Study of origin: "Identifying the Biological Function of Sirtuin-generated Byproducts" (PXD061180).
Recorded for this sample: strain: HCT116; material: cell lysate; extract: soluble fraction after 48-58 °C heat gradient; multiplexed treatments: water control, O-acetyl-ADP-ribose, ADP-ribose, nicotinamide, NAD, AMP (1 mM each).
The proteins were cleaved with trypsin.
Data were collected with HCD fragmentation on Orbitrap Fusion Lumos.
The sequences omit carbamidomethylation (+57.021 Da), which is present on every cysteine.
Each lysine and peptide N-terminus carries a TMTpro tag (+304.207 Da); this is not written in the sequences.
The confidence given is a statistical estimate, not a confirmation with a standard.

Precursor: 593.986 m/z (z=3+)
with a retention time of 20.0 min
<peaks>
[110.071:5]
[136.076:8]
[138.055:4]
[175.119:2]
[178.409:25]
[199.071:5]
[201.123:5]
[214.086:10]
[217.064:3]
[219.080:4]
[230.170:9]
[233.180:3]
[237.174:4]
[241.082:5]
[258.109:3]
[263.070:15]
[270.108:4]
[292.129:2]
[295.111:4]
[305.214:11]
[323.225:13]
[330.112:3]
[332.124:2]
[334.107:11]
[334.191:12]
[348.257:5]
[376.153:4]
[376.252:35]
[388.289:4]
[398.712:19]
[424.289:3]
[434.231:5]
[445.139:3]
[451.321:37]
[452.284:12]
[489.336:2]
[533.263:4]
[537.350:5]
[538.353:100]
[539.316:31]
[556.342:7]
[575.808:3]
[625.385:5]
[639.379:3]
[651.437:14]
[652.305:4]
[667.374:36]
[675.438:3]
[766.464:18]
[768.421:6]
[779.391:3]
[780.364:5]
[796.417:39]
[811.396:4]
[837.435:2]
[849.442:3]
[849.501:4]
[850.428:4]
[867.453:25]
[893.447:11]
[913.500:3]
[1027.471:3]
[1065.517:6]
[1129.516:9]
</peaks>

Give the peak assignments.
451.321 y1 +K
538.353 y2 +S
651.437 y3 +I
766.464 y4 +D
913.500 y5 +M(ox)
376.252 b1 +A
539.316 b2 +Y
667.374 b3 +Q
796.417 b4 +E
867.453 b5 +A
1129.516 b7 +M(ox)D
849.501 y5-CH4SO
779.391 b4-NH3
849.442 b5-H2O
850.428 b5-NH3
1065.517 b7-CH4SO
348.257 a1
639.379 a3
768.421 a4
201.123 int IS
219.080 int AM(ox)
258.109 int QE
263.070 int M(ox)D
292.129 int YQ
334.107 int AM(ox)D
376.153 int M(ox)DI
136.076 Imm-Y
305.214 tag ion

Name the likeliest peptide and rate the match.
{"AYQEAM(ox)DISK": "99%"}

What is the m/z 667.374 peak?
That's b3 at m/z 667.374, in other words the first 3 residues (AYQ), charge 1+.

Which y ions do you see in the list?
y1, y2, y3, y4 and y5.

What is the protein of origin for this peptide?
14-3-3 protein sigma (SFN, P31947), residues 150 to 159.